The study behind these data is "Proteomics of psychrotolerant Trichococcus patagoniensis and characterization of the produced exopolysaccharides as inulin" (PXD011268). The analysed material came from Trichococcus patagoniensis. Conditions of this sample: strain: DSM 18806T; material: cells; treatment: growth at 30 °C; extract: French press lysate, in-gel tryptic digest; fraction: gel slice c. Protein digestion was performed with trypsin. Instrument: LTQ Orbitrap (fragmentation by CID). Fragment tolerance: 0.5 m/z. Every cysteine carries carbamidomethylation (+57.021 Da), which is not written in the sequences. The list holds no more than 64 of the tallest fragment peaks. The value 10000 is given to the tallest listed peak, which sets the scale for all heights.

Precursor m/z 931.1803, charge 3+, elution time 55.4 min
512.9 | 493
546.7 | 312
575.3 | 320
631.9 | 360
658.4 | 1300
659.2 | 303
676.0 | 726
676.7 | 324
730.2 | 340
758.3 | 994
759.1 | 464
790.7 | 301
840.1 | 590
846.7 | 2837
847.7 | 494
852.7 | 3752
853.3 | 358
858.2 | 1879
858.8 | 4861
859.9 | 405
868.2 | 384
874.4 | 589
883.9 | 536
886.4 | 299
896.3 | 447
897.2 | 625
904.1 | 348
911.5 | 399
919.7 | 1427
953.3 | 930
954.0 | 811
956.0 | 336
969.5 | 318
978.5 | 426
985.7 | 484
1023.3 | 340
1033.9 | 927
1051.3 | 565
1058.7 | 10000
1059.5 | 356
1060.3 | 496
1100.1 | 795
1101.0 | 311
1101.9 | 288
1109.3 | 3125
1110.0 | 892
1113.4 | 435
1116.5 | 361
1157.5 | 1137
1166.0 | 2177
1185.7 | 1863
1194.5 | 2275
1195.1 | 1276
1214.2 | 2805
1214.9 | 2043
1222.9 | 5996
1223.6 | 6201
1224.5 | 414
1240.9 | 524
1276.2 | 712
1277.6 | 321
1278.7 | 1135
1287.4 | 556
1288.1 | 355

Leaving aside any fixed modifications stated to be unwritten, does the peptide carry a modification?
Negative.

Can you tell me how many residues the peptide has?
Residue count: 26.

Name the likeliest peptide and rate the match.
AFQGGNTPLNIYGPVGIKEFVLTSLR
Estimated probability: 99%

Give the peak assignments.
730.2: y13 2+; 758.3: y14 2+; 840.1: y15 2+; 954.0: y17 2+; 1058.7: y19 2+; 1109.3: y20 2+; 1166.0: y21 2+; 1194.5: y22 2+; 1223.6: y23 2+; 1287.4: y24 2+; 858.8: y24 3+; 575.3: b6; 886.4: b9; 1113.4: b11; 1185.7: y22-H2O 2+; 1214.2: y23-H2O 2+; 852.7: y24-H2O 3+; 658.4: b7-H2O or b13-H2O 2+; 1278.7: y24-NH3 2+ or y24-H2O 2+

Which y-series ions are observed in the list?
y13, y14, y15, y17, y19, y20, y21, y22, y23 and y24.

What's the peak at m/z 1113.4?
The signal at m/z 1113.4 is annotated b11: the first 11 residues (AFQGGNTPLNI), charge 1+.

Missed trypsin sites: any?
Yes, 1: after K18.